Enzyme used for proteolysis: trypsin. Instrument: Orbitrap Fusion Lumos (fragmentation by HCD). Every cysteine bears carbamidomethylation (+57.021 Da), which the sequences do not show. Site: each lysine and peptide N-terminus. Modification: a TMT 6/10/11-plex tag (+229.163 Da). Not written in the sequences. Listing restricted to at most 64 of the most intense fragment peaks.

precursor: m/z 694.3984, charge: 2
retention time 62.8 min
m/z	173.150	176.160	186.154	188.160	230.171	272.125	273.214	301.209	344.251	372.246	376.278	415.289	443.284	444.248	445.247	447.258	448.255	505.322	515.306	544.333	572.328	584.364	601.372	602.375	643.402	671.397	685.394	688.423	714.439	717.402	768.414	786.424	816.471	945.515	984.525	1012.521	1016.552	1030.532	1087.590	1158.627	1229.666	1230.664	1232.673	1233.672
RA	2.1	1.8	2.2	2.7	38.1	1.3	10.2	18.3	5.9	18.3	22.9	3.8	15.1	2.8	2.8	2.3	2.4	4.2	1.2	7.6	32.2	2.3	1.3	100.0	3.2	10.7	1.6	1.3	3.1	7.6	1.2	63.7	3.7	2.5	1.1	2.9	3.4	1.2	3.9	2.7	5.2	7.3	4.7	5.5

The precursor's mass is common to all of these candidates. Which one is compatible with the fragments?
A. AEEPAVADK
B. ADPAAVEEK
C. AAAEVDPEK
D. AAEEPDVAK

Best fit: C
A count of matched b and y ions gives 4 for A, 5 for B, 15 for C and 7 for D.

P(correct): 99%
Marked peaks:
y1: 376.278
y2: 505.322
y3: 602.375
y4: 717.402
y5: 816.471
y6: 945.515
y7: 1016.552
y8: 1087.590
b1: 301.209
b2: 372.246
b3: 443.284
b4: 572.328
b5: 671.397
b6: 786.424
b8: 1012.521
y3-H2O: 584.364
b6-H2O: 768.414
a1: 273.214
a2: 344.251
a3: 415.289
a4: 544.333
a5: 643.402
a8: 984.525
p-H2O 2+: 685.394
int. AAE: 272.125
cleaved tag: 230.171